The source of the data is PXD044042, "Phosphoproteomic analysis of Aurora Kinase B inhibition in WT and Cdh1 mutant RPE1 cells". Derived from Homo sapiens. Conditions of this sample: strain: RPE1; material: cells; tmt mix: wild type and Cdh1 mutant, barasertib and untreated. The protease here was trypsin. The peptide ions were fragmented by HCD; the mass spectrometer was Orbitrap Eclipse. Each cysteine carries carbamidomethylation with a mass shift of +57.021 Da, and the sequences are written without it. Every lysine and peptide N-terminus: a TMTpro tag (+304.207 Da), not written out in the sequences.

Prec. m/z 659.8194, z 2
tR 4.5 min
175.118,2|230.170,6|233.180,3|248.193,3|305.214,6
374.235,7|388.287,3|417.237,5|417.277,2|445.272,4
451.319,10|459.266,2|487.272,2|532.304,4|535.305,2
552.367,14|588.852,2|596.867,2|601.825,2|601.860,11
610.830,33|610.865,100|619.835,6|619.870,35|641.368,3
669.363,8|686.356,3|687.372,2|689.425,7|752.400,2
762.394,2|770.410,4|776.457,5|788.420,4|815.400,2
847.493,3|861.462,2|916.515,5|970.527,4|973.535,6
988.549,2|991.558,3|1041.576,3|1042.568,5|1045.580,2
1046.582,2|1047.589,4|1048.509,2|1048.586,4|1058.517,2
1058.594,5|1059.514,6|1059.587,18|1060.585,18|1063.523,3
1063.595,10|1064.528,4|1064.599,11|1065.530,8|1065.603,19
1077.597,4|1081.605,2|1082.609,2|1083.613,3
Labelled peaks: 175.118 (y(1)) | 459.266 (y(4)) | 535.305 (b(2)) | 686.356 (y(7)-H3PO4) | 815.400 (y(8)-H3PO4) | 762.394 (b(5)-H3PO4) | 861.462 (b(6)-H3PO4) | 610.830 (precursor-H3PO4++) | 305.214 (whole tag)
Best hit: TESAS[Phospho]VQGR
Posterior probability: 0.60
Alternatives: TES[Phospho]ASVQGR, 0.30
These differ only in where the modification sits.
Protein match: Ribosome-binding protein 1 (RRBP1, Q9P2E9) | Residues: 600-608 | Neutral mass: 1317.624 Da